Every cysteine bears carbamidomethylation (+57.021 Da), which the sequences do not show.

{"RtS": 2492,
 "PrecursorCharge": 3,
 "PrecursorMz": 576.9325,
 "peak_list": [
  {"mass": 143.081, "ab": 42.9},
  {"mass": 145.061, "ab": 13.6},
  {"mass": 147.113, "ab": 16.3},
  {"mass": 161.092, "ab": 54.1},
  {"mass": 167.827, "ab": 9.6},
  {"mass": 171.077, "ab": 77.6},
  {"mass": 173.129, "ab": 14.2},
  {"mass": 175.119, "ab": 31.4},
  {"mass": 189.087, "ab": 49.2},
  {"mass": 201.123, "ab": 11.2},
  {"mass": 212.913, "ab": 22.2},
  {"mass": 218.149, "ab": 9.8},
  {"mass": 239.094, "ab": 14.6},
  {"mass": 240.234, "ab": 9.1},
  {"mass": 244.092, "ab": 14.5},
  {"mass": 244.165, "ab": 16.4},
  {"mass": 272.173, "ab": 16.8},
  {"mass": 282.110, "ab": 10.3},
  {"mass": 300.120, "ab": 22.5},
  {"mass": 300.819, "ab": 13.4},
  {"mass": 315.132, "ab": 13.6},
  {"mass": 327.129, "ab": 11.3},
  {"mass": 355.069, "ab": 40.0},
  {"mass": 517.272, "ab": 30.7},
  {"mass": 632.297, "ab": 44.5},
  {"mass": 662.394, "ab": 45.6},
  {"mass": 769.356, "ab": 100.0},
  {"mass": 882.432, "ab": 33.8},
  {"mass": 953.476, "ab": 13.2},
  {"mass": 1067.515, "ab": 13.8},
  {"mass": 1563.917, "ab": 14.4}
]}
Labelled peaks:
- y1, 175.119
- y2, 272.173
- y5, 517.272
- y6, 632.297
- y7, 769.356
- y8, 882.432
- y9, 953.476
- y10, 1067.515
- b2, 189.087
- b2-18, 171.077
- b3-18, 300.120
- a2, 161.092
- SG internal, 145.061
- EN internal, 244.092
Assignment: STESGAENAIHDSSAPR (99%)
Mods: none | Molecular formula: C68H109N23O30 | Theoretical neutral mass: 1727.7711 Da | Precursor error: +2.7 ppm | Matched intensity: 62% | Protein: RCG41402, isoform CRA_c (Mrps28, A6IH67) | Residues: 30-46 | Organism: Rattus norvegicus | Specificity: one end was not made by the enzyme

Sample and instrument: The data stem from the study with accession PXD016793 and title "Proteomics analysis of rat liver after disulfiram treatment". Sample source (organism): Rattus norvegicus. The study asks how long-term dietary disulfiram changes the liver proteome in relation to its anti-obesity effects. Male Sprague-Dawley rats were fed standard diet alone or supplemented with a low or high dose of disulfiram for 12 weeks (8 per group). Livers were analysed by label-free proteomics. The sample: strain: Sprague-Dawley; material: liver; treatment: none (standard diet alone); dose: 0 mg/kg body weight; medium: standard diet; time: 12 weeks. The digesting enzyme was trypsin. Data were collected with HCD fragmentation on Q Exactive.